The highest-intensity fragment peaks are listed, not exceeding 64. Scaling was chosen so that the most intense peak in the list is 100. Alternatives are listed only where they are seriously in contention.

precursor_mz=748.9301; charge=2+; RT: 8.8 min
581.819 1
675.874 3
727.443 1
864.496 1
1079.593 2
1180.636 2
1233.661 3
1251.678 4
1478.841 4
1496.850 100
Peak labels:
581.819: b11-H2O++
675.874: b13++
727.443: b7+
864.496: b8+
1079.593: b10+
1180.636: b11+
1233.661: b12-H2O+
1251.678: b12+
1496.850: parent+
ID: RLATATIHNTTAVK - strong, 90%
Mods: none | Error: -1.0 ppm | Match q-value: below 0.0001 | Source protein: Large ribosomal subunit protein bL17 (rplQ, B2UL54) | Protein positions: 64-77 | Organism: Akkermansia muciniphila | Residues whose order the peaks leave open: R1-I7, N9-T10

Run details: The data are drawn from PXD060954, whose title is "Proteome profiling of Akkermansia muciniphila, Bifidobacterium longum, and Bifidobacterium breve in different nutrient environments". Source species: Akkermansia muciniphila ATCC BAA-835. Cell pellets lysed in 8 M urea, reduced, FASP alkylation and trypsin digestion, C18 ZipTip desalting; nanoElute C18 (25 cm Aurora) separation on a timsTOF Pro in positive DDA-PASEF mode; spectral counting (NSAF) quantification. The sample: strain: ATCC BAA-835; treatment: monoculture; medium: BHI base medium; material: cell pellet; time: 24 h. Enzyme: trypsin. Note that the instrument was timsTOF Pro.